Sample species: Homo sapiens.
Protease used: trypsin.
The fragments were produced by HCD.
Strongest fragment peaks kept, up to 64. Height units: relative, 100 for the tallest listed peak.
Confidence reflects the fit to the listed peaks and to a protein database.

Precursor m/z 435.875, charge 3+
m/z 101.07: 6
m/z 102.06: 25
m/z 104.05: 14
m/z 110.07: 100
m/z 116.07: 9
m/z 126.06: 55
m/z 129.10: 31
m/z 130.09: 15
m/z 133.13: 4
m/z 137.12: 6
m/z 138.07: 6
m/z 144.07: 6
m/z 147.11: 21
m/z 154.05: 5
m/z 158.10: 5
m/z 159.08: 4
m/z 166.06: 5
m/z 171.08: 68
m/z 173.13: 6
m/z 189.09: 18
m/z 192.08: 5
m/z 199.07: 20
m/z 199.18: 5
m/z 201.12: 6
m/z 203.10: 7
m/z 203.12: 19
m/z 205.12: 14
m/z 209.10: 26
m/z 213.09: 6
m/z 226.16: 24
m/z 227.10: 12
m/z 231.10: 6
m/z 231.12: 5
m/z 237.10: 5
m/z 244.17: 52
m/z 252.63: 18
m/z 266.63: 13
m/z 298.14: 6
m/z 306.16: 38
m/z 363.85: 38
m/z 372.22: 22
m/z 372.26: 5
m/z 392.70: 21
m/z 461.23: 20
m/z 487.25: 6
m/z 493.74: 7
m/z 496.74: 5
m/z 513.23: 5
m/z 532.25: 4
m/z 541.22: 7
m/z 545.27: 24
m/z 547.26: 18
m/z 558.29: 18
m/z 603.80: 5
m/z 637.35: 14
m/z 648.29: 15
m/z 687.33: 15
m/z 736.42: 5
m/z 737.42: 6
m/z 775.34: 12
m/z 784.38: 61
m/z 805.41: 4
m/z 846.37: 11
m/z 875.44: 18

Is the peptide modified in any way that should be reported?
No modifications to list.

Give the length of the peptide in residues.
13 amino acid residues.

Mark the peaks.
102.06,a1+
110.07,imm(H)
129.10,y1-H2O+
130.09,y1-NH3+
147.11,y1+
189.09,a2+
199.07,b2-H2O+
209.10,int AH
226.16,y2-H2O+
227.10,int PE
244.17,y2+
298.14,int PEA
306.16,int PAH
363.85,y11+++
372.22,y4+
392.70,y8++
461.23,y9++
487.25,y5+
496.74,y10++
532.25,int PAHPE
541.22,int PEADGA
545.27,y11++
558.29,y6+
687.33,y7+
784.38,y8+

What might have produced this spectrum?
1) ESPAHPEADGAPK - 99%